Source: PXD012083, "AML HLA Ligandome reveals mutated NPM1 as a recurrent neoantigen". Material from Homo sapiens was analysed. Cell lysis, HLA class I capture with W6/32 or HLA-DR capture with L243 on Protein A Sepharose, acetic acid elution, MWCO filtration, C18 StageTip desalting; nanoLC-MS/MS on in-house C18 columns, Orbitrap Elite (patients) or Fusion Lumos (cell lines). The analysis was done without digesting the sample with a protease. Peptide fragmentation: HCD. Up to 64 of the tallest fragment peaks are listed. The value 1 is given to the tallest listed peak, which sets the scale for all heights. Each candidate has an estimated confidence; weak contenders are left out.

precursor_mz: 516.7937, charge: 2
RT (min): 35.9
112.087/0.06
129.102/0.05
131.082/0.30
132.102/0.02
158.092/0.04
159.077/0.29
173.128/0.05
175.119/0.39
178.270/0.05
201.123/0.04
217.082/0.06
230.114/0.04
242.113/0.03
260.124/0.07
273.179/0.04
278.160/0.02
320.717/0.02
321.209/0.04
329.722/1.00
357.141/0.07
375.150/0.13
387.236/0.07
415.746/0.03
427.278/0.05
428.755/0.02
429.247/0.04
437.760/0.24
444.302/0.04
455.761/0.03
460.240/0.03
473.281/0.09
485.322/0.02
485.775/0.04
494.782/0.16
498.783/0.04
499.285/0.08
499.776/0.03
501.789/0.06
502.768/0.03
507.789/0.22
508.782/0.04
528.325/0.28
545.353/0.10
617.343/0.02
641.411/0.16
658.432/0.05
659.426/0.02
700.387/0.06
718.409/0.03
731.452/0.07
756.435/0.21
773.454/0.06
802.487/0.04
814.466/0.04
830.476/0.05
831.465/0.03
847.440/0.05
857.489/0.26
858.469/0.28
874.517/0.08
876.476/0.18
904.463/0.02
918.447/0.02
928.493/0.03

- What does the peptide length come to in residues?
  It has 9 residues.

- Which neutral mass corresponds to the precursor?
  1031.573 Da, where the mass equals 2 times (m/z − 1.00728).

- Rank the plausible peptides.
  SATDITLRR [confident, 99%]

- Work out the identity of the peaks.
  175.119 is y1+, 444.302 is y3+, 545.353 is y4+, 273.179 is y4++, 658.432 is y5+, 329.722 is y5++, 773.454 is y6+, 387.236 is y6++, 874.517 is y7+, 437.760 is y7++, 473.281 is y8++, 159.077 is b2+, 260.124 is b3+, 375.150 is b4+, 858.469 is b8+, 158.092 is y1-NH3+, 427.278 is y3-NH3+, 528.325 is y4-NH3+, 641.411 is y5-NH3+, 320.717 is y5-H2O++, 321.209 is y5-NH3++, 756.435 is y6-NH3+, 857.489 is y7-NH3+, 428.755 is y7-H2O++, 429.247 is y7-NH3++, 242.113 is b3-H2O+, 357.141 is b4-H2O+, 131.082 is a2+, 830.476 is a8+, 507.789 is prec-H2O++, 217.082 is TD internal, 112.087 is imm. R-NH3

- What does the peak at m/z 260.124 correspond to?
  m/z 260.124: b3+, the first 3 residues (SAT), charge 1+.

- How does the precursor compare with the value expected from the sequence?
  The error is +0.5 ppm, given a calculated m/z of 516.7935.

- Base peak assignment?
  The ion at m/z 329.722 is y5++, corresponding to the last 5 residues (ITLRR), charge 2+.

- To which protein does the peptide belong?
  F-box/WD repeat-containing protein 11 (FBXW11, Q9UKB1), residues 349 to 357.